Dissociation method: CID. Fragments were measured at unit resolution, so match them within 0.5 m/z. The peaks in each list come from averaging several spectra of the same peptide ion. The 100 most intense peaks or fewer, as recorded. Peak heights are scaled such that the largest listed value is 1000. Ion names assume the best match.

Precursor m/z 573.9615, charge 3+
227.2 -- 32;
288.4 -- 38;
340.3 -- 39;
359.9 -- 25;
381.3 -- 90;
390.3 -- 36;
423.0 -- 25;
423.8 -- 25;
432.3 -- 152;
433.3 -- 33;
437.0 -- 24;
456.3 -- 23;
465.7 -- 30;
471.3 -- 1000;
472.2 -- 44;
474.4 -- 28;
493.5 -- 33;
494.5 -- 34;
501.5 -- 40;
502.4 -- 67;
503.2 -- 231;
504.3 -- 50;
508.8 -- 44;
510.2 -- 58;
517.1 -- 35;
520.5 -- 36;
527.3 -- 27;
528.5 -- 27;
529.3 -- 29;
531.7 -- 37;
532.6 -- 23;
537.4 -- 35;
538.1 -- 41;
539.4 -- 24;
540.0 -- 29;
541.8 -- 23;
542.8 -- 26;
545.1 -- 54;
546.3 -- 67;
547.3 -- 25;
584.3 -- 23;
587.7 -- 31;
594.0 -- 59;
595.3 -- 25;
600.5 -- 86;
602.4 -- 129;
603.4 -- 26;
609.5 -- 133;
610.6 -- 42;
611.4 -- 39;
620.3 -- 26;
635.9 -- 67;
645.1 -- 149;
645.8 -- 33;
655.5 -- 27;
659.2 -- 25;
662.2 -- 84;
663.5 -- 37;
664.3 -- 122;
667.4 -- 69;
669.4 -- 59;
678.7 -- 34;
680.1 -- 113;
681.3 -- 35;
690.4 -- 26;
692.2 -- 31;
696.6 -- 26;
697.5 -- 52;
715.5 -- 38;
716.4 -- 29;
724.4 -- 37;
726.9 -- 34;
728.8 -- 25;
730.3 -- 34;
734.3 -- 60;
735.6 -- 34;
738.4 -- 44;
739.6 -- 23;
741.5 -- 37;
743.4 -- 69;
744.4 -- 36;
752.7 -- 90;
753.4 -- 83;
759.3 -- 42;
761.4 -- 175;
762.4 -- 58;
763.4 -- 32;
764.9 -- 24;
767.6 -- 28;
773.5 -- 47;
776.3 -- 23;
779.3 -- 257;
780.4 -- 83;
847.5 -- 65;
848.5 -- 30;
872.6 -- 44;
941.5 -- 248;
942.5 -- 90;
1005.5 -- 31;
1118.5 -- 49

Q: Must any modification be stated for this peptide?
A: Negative.

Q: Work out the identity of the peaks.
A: 381.3 = b7-H2O++; 432.3 = y3; 433.3 = y3 M+1; 471.3 = y8++; 503.2 = y4; 504.3 = y4 M+1; 600.5 = b11-H2O++; 602.4 = y5; 603.4 = y5 M+1; 609.5 = b11++; 645.1 = b12++; 662.2 = b6-H2O; 680.1 = b6; 715.5 = y6; 752.7 = y13++; 761.4 = b7-H2O; 762.4 = b7-H2O M+1; 779.3 = b7; 780.4 = b7 M+1; 941.5 = y8; 942.5 = y8 M+1; 1005.5 = b9; 1118.5 = b10

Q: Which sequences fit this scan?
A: SEFSQTVPELVAWAR
Match probability: 99%
Other candidates: none in contention